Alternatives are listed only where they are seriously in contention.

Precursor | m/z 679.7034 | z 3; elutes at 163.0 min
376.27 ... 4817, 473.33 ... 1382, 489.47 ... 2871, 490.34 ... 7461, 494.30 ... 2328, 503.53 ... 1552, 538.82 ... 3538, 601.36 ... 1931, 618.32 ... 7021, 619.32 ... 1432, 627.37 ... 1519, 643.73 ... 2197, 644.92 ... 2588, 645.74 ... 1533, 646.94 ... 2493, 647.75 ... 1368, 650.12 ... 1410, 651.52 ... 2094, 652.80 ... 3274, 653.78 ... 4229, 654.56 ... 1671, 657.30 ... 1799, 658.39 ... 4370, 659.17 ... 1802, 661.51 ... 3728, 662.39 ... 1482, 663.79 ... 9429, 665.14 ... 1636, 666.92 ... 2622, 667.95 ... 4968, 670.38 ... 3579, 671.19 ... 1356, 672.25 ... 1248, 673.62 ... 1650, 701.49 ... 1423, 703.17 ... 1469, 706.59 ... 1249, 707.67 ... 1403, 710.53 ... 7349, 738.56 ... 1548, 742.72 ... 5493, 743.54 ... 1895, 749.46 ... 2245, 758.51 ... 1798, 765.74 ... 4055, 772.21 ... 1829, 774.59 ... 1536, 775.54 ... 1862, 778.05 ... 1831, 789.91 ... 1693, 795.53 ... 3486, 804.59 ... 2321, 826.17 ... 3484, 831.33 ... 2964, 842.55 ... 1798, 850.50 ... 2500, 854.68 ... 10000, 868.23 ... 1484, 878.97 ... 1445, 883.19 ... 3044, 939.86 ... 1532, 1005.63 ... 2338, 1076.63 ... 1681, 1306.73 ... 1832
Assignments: 376.27 = y1 +K(+229.16), 490.34 = y2 +N, 618.32 = y3 +Q, 627.37 = b4, 842.55 = b6 +NT, 1005.63 = b7 +Y, 503.53 = b7^2, 1076.63 = b8 +A, 538.82 = b8^2, 1306.73 = b10 +DD, 653.78 = b10^2, 710.53 = b11^2 +L, 774.59 = b12^2 +Q, 831.33 = b13^2 +N, 473.33 = y2-NH3, 601.36 = y3-NH3, 494.30 = b7-H2O^2, 644.92 = b10-H2O^2, 701.49 = b11-H2O^2, 765.74 = b12-H2O^2, 619.32 = y3 M+1
First choice: (+229.16)-LGNINTYADDLQNK(+229.16) - 90%
Modified residues: a TMT 6/10/11-plex tag on the N-terminus and a TMT 6/10/11-plex tag on K14; Formula: C83[13C]8H147N21[15N]2O29; Theoretical neutral mass: 2036.0944 Da; Precursor error: -3.0 ppm; Share of listed intensity explained: 37%; Cleavages seen: 8 of 13; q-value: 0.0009; Protein: Apolipoprotein A-IV (Apoa4, P02651); Organism: Rattus norvegicus

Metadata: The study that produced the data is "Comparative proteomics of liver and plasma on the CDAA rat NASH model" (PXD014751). The sample was prepared from Rattus norvegicus. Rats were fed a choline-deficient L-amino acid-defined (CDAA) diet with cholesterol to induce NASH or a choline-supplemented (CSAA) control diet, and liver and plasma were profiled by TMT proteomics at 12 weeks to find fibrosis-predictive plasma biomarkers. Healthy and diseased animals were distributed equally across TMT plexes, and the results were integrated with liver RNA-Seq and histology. Protease for the digest: trypsin. Measured on Orbitrap Fusion Lumos (CID). Low-resolution MS/MS; allow 0.5 m/z on fragment masses.